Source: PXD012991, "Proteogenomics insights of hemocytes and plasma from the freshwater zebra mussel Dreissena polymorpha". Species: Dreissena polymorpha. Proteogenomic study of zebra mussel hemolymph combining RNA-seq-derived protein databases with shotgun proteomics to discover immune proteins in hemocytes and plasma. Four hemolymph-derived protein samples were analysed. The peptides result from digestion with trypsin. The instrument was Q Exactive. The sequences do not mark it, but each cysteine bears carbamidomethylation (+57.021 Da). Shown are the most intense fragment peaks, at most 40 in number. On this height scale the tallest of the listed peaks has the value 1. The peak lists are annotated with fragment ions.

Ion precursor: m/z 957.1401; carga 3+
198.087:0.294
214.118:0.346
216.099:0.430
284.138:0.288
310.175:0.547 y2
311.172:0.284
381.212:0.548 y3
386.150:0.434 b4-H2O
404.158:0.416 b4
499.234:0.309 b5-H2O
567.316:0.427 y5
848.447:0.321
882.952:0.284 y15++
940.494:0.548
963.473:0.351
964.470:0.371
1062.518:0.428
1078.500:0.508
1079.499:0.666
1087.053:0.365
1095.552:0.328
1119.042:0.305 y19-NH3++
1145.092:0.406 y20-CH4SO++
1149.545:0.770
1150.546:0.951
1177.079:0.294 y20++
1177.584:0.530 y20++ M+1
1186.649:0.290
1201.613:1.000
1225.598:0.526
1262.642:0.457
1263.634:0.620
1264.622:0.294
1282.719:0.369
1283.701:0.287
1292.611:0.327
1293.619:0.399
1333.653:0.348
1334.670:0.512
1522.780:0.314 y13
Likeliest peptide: GMNTLVQM[Oxidation]VDELSNEERNLLSVAYK
Certainty: 90%
Also possible: none close
PTMs: oxidation on M8; Formula: C121H201N33O43S2; Precursor error: -0.4 ppm; Intensity explained: 28%; Cleavages seen: 7 of 24; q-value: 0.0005; From protein: 14-3-3 domain-containing protein (DPMN_187485, A0A9D4I938); Stretches of unproven order: G1-T4, V6-D10, E11-L12, S13-L20, S21-V22, Y24-K25